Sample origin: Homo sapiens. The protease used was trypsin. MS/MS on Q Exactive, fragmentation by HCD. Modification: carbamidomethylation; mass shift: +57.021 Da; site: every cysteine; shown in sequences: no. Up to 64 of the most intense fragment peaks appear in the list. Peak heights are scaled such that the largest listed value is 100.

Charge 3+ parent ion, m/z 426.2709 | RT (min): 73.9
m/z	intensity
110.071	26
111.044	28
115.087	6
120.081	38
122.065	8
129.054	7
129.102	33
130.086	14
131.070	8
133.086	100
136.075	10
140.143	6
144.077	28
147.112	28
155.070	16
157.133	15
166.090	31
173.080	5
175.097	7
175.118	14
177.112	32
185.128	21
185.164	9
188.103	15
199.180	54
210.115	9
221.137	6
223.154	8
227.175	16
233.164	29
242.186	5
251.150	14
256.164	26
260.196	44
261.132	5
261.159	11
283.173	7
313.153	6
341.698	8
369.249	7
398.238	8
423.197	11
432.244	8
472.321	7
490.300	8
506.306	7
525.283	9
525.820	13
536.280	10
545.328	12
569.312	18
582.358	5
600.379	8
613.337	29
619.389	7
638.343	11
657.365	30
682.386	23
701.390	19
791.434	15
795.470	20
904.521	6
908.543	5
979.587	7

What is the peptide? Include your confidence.
#1 ILAAILHLGN(+0.98)LK | secure

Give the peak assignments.
  110.071 H immonium
  129.102 y1-H2O
  130.086 y1-NH3
  147.112 y1
  199.180 a2
  227.175 b2
  242.186 y2-H2O
  256.164 int(LAA)
  260.196 y2
  341.698 y6++
  369.249 b4
  398.238 y7++
  423.197 int(HLGN(+0.98))
  432.244 y4
  490.300 y9++
  525.820 y10++
  545.328 y5
  582.358 y11++
  682.386 y6
  795.470 y7
  979.587 y9